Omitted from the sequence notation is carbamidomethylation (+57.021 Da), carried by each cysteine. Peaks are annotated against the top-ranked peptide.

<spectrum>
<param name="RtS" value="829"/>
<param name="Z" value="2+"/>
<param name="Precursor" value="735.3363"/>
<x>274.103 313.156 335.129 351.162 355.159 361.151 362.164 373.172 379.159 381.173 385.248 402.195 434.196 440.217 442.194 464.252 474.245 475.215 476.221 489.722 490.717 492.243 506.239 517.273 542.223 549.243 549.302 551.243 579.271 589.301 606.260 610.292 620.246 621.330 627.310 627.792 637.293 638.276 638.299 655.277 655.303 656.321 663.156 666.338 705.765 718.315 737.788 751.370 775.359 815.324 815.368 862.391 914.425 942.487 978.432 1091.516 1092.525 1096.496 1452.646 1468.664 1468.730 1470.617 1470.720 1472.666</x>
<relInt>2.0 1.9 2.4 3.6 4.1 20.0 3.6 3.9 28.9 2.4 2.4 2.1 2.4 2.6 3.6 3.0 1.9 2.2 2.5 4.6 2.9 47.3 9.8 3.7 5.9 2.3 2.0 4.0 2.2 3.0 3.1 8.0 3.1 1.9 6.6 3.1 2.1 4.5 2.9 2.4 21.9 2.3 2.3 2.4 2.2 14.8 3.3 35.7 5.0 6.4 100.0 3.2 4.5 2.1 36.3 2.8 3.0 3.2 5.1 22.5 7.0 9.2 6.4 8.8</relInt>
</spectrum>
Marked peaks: 815.37 is y7; 492.24 is b4; 978.43 is y8; 751.37 is y7-CH4SO; 379.16 is b3; 655.30 is b5; 361.15 is b3-H2O; 718.32 is y6; 506.24 is y4; 627.31 is a5; 489.72 is y8(2+); 638.28 is b5-NH3; 351.16 is a3; 627.79 is y10(2+); 1092.53 is y9 M+1; 464.25 is a4; 1091.52 is y9; 440.22 is int. YIY; 475.22 is b4-NH3; 637.29 is b5-H2O
Best match: NTYIYPPDPSM(ox)R - high
Elemental formula: C65H96N16O21S
Precursor error: -5.2 ppm
Cleavages seen: 6 of 11
Source protein: methylmalonyl-CoA mutase (Amuc_1983, B2UNS8)
Position in protein: 199-210
Residues the ladder does not order: N1-T2, P7-D8, P9-R12
Another precursor seems to contribute: DASVSFSEEDINR (2+), giving 274.10 is b3; 373.17 is b4; 517.27 is y4; 775.36 is y6; 862.39 is y7

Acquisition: The sample originates from Akkermansia muciniphila ATCC BAA-835. Experimental condition: strain: ATCC BAA-835; treatment: monoculture; medium: BHI base medium; material: cell pellet; time: 24 h. enzyme=trypsin. The instrument was timsTOF Pro.